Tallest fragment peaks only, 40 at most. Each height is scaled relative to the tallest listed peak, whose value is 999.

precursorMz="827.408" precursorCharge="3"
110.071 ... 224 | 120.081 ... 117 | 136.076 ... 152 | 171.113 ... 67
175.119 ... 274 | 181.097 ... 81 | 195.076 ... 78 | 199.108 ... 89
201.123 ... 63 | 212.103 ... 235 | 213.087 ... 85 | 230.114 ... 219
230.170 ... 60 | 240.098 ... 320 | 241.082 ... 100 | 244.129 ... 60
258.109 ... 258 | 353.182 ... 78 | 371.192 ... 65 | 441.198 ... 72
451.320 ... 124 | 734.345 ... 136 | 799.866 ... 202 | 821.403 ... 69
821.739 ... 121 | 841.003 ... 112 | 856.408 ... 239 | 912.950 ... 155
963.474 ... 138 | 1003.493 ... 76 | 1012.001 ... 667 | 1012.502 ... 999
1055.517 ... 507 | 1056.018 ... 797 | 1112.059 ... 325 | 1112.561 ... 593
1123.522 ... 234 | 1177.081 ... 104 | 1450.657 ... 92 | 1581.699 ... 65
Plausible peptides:
1) QEISPTLLMGMRPLC[Carbamidomethyl]SAQYER	0.99
Mods: carbamidomethylation on C15 | Chemical formula: C105H174N30O33S3 | Calculated monoisotopic mass: 2479.2022 Da | Intensity explained: 86% | Cleavages seen: 10 of 20 | Species: Mus musculus | Observed mass: 2479.202 Da
Explained peaks: 136.08 imm(Y), 171.11 internal PT-CO, 175.12 y1, 181.10 internal PT-H2O, 199.11 internal PT, 201.12 internal IS, 230.11 a2, 240.10 b2-H2O, 241.08 b2-NH3, 258.11 b2, 353.18 b3-H2O, 371.19 b3, 441.20 b4-NH3, 734.35 y12^2+, 799.87 y13^2+, 821.40 p-H2O^3+, 821.74 p-NH3^3+, 856.41 y14^2+, 912.95 y15^2+, 963.47 y16^2+, 1003.49 y17-NH3^2+, 1012.00 y17^2+, 1012.50 y17^2+ M+1, 1055.52 y18^2+, 1056.02 y18^2+ M+1, 1112.06 y19^2+, 1112.56 y19^2+ M+1, 1123.52 y9, 1450.66 y12-NH3, 1581.70 y13-NH3

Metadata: Species listed for the study: Acyrthosiphon pisum and Mus musculus. Sample conditions: material: tissue membrane protein fraction (pooled TMT mix of six tissues); tmt channels: kidney, heart, brain, liver, brown adipose tissue, white adipose tissue (2 replicates each), tissue mixture; extract: SDC-ACE enriched de-palmitoylated peptides; method: TMTpro labelling, high pH RP fractionation, Orbitrap Exploris 480, HCD; fraction: high pH fraction 05. Digested with trypsin. Ions fragmented via HCD.